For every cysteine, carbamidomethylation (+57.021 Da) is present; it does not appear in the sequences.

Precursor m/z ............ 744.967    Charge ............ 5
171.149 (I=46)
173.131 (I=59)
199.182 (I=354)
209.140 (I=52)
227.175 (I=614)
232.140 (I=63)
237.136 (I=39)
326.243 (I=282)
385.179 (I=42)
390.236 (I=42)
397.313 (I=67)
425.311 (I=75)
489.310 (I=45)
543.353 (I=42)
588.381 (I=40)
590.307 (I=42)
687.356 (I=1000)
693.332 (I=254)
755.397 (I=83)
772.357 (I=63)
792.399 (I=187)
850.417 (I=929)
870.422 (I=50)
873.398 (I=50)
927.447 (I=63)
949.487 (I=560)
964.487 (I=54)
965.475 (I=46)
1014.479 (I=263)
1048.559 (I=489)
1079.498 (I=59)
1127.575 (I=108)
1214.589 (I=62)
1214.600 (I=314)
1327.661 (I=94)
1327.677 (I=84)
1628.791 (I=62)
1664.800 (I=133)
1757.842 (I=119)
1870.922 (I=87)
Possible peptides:
* HVGDLGNVTADKDGVADVSIEDSVISLSGDHCIIGR (0.90)
PTMs: only the fixed ones
Molecular formula: C155H254N46O58S
Theoretical neutral mass: 3719.8061 Da
Explained intensity: 29%
Backbone bonds with an ion: 17 of 35
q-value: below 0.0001
Protein match: Superoxide dismutase [Cu-Zn] (SOD1, P00441)
Position in protein: 81-116
Measured neutral mass: 3719.799 Da
Order not shown by the fragments: H1-V2, G3-N7, T9-A10, K12-D17, V18-S19, D22-V24, H31-I34, G35-R36
Ion assignments:
171.149 (I=46) n/a
173.131 (I=59) n/a
199.182 (I=354) n/a
209.140 (I=52) a2
227.175 (I=614) n/a
232.140 (I=63) y2
237.136 (I=39) b2
326.243 (I=282) n/a
385.179 (I=42) n/a
390.236 (I=42) n/a
397.313 (I=67) n/a
425.311 (I=75) n/a
489.310 (I=45) n/a
543.353 (I=42) n/a
588.381 (I=40) n/a
590.307 (I=42) n/a
687.356 (I=1000) n/a
693.332 (I=254) b7
755.397 (I=83) y6
772.357 (I=63) n/a
792.399 (I=187) b8
850.417 (I=929) n/a
870.422 (I=50) y7
873.398 (I=50) n/a
927.447 (I=63) y8
949.487 (I=560) n/a
964.487 (I=54) b10
965.475 (I=46) n/a
1014.479 (I=263) y9
1048.559 (I=489) n/a
1079.498 (I=59) b11
1127.575 (I=108) y10
1214.589 (I=62) n/a
1214.600 (I=314) y11
1327.661 (I=94) n/a
1327.677 (I=84) y12
1628.791 (I=62) y15
1664.800 (I=133) b17
1757.842 (I=119) y16
1870.922 (I=87) y17

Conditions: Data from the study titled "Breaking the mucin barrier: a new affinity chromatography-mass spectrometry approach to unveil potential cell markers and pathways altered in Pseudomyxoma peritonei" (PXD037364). The study's record names Homo sapiens and Trypanosoma cruzi cruzi. The study develops an affinity chromatography protocol to deplete glycoproteins, albumin and immunoglobulins from mucinous pseudomyxoma peritonei tumours so that their proteome can be measured. Soft and hard mucin samples from low- and high-grade tumours were compared with control appendix and normal colon tissue by SWATH label-free quantification. Peptides were generated by digestion with trypsin. For these measurements the instrument was TripleTOF 6600.